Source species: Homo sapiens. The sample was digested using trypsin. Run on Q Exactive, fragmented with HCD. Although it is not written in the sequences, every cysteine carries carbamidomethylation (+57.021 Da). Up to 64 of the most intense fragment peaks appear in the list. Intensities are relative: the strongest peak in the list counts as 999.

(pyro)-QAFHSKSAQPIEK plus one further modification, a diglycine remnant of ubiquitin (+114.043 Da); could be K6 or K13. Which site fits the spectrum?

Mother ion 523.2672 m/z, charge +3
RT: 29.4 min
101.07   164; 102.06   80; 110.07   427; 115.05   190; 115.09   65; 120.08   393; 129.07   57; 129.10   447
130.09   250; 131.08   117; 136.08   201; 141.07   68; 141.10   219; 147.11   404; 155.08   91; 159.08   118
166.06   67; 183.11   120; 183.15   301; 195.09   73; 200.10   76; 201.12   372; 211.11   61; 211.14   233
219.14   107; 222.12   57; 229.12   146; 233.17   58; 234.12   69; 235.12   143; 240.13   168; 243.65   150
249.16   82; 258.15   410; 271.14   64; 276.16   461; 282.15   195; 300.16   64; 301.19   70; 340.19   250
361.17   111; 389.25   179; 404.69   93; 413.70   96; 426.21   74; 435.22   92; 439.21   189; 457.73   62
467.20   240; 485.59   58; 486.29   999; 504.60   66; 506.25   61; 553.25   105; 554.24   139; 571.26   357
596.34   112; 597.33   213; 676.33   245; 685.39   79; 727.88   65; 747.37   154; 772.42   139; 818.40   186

Compatible with y_1+ at 147.11, y_2+ at 276.16 and y_4+ at 486.29: K6. Not compatible: K13. The location is K6: (pyro)-QAFHSK(gg)SAQPIEK.

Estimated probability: 0.99
Assigned peaks: immonium Q (101.07), immonium E (102.06), immonium H (110.07), immonium F (120.08), y_1-H2O+ (129.10), y_1-NH3+ (130.09), internal-SA-CO (131.08), internal-SA-H2O (141.07), y_1+ (147.11), a_2+ (155.08), internal-SA (159.08), internal-PI-CO (183.15), internal-AQ (200.10), internal-PI (211.14), y_4++ (243.65), y_2-H2O+ (258.15), y_2+ (276.16), internal-PIE (340.19), a_4+ (439.21), b_4+ (467.20), y_4+ (486.29), b_5+ (554.24), y_5-H2O+ (596.34), y_5-NH3+ (597.33), y_6+ (685.39), y_7+ (772.42)